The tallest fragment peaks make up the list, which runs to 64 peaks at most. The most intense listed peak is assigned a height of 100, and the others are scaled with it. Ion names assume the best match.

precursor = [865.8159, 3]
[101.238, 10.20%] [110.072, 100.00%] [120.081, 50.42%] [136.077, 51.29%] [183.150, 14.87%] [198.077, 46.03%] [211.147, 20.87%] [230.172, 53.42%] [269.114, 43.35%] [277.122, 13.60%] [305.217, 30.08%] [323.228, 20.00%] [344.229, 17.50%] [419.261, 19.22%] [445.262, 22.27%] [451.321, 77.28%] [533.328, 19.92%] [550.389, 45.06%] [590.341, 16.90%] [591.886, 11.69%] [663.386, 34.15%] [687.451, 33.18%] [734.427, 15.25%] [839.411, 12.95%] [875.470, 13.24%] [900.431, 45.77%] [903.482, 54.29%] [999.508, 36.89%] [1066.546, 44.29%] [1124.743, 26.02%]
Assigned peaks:
mz,ion
110.07,imm(H)
136.08,imm(Y)
305.22,whole tag
344.23,y3^2
451.32,y1
533.33,b2
550.39,y2
590.34,b3
687.45,y3
903.48,b6
1066.55,b7
Rank 1: [TMTpro]-VEGPSEYILETSDALHVK[TMTpro], 90%
Elemental formula: C104[13C]14H189N23[15N]4O37 | Error: +6.5 ppm | Cleavages seen: 7 of 17 | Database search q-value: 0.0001 | Protein: SH2B adapter protein 1 (Sh2b1, Q91ZM2) | Organism: Mus musculus | Residues whose order the peaks leave open: V1-E2, P4-E6, I8-L15

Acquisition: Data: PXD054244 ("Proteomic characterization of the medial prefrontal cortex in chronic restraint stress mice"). The origin of the sample is Mus musculus. Digestion protease: trypsin. The instrument was Orbitrap Fusion Lumos.